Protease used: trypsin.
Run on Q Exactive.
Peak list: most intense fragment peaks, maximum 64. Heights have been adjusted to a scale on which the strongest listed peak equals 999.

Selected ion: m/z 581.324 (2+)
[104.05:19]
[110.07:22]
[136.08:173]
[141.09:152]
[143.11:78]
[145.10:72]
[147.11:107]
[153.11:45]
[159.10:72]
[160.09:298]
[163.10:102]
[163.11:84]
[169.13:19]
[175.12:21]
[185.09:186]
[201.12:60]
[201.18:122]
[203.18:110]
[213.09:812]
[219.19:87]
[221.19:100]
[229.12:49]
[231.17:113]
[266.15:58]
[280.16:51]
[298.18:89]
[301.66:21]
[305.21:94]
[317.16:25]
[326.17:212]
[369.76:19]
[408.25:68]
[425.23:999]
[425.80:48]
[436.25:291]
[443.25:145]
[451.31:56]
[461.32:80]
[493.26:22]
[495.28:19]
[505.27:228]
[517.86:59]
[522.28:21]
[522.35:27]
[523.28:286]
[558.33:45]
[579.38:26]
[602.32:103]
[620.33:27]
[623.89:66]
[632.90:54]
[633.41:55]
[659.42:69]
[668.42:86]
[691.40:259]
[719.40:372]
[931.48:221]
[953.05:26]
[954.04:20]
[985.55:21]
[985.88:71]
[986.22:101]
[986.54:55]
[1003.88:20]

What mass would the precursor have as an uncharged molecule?
Neutral mass = 2 × (m/z − 1.00728) = 1160.633 Da.

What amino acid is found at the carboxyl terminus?
V, valine.

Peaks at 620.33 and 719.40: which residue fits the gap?
With a residue mass of 99.07, valine (V) matches the gap of 99.07.

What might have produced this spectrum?
[iTRAQ8plex]-MSPVPDLV (95%)

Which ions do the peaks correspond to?
719.40 = b4, 436.25 = b1, 523.28 = b2, 691.40 = a4, 505.27 = b2-H2O, 931.48 = b6, 326.17 = PDL internal, 443.25 = y4, 231.17 = y2, 602.32 = b3-H2O, 305.21 = intact tag, 408.25 = a1, 620.33 = b3, 495.28 = a2, 104.05 = immonium M

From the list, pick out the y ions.
y2 and y4.

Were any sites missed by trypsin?
No.

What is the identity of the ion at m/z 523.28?
That's b2 at m/z 523.28, in other words the first 2 residues (MS), charge 1+.

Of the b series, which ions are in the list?
b1, b2, b3, b4 and b6.